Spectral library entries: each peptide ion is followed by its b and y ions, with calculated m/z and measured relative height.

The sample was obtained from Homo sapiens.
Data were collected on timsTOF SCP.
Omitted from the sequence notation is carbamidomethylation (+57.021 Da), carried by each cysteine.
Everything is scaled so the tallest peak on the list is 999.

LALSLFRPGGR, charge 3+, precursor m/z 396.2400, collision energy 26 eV
386.215 527 y4+
401.253 161 b7++
401.738 439 y7++
445.254 999 y8++
501.796 533 y9++
537.314 250 y10++
542.316 222 y5+
801.498 105 b7+
802.468 200 y7+

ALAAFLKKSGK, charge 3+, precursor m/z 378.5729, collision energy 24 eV
256.166 572 b3+
291.166 745 y3+
330.724 772 y6++
404.258 281 y7++
419.261 427 y4+
439.777 563 y8++
475.295 999 y9++
547.356 718 y5+
660.440 354 y6+
807.509 654 y7+

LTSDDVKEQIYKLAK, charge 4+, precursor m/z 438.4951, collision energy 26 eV
218.150 176 y2+
368.242 960 y6++
459.329 637 y4+
610.374 999 y10++
622.392 568 y5+
667.888 362 y11++
725.401 578 y12++
735.476 833 y6+
768.917 803 y13++
863.535 206 y7+
888.431 460 b8+
992.578 656 y8+

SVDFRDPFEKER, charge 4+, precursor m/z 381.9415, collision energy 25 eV
304.162 380 y2+
432.257 809 y3+
561.299 280 y4+
612.312 849 y9++
669.826 999 y10++
708.367 500 y5+
805.420 529 y6+

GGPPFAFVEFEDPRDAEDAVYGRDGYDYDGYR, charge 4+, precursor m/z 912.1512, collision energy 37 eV
309.156 809 b4+
395.204 987 y3+
456.224 595 b5+
510.231 262 y4+
527.261 630 b6+
673.294 606 y5+
674.330 928 b7+
773.398 333 b8+
835.366 654 y14++
892.879 654 y15++
902.441 476 b9+
931.423 844 b17++
1008.406 999 y8+
1178.552 309 b11+
1293.579 571 b12+

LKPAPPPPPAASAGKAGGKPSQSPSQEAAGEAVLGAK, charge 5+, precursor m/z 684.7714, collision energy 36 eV
275.171 325 y3+
388.255 373 y4+
408.235 317 y9++
410.276 380 b4+
487.324 373 y5+
507.329 333 b5+
519.311 674 b11++
558.361 412 y6+
572.304 999 y12++
664.346 317 y14++
687.404 523 y7+
744.425 278 y8+
815.462 190 y9+
847.491 539 b19++
1195.683 325 b13+

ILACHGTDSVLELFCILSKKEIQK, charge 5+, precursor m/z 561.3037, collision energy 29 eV
478.219 433 b9++
595.302 325 b5+
623.863 699 y10++
652.324 225 b6+
697.397 391 y11++
753.939 999 y12++
818.461 483 y13++
860.520 591 y7+
875.003 549 y14++
955.430 733 b9+

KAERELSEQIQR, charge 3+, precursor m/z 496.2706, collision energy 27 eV
416.262 488 y3+
544.320 545 y4+
614.326 125 b5+
644.336 522 y10++
673.363 340 y5+
679.855 999 y11++
727.410 216 b6+

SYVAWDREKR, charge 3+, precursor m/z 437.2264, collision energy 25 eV
251.103 763 b2+
294.682 535 y4++
303.214 409 y2+
432.257 401 y3+
445.236 708 y6++
480.754 692 y7++
530.288 999 y8++
611.820 637 y9++